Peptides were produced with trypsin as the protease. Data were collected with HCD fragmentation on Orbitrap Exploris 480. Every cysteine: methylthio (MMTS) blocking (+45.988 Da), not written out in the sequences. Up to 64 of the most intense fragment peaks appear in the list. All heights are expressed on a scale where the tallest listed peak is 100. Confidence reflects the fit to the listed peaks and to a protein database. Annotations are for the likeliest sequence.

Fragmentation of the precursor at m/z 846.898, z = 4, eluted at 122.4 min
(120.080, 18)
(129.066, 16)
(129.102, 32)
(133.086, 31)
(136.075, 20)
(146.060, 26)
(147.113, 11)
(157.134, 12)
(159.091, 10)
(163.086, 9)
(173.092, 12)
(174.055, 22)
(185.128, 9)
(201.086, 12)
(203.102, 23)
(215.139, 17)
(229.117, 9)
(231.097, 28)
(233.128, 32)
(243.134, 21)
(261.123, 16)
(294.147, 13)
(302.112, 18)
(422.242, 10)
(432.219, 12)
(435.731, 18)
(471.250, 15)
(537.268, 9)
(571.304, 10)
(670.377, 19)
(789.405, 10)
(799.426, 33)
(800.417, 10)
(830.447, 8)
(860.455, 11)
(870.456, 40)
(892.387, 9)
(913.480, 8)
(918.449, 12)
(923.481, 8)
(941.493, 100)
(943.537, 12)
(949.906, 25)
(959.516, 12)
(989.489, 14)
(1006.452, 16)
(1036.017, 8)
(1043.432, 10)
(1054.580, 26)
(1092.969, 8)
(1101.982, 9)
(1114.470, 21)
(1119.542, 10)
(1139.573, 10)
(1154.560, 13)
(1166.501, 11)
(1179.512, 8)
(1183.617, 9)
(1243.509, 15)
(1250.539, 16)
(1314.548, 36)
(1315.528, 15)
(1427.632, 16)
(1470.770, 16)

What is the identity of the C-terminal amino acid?
K (lysine).

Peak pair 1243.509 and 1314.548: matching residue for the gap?
Measured gap 71.039 versus residue mass 71.037: a match to alanine (A).

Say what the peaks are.
y1 (147.113); y2 (294.147); y3 (422.242); y4 (537.268); y8 (1043.432); y9 (1114.470); y10 (1243.509); y11 (1314.548); y12 (1427.632); y15^2+ (892.387); y16^2+ (949.906); y17^2+ (1006.452); b5 (571.304); b6 (670.377); b7 (799.426); b8 (870.456); b8^2+ (435.731); b9 (941.493); b9^2+ (471.250); b10 (1054.580); b11 (1183.617); b18^2+ (1036.017); y1-H2O (129.102); y10-CH4SO (1179.512); y18-NH3^2+ (1092.969); b9-H2O (923.481); internal AI-CO (157.134); internal EA-CO (173.092); internal AI (185.128); internal EA (201.086); internal IE-CO (215.139); internal VE (229.117); internal IE (243.134); immonium F (120.080); immonium W (159.091)

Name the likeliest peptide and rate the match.
KIEEAVEAAIEW(+3.99)LDNNQLAEADEFDDKM(+15.99)K, fairly high

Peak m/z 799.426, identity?
That's b7 at m/z 799.426, in other words the first 7 residues (KIEEAVE), charge 1+.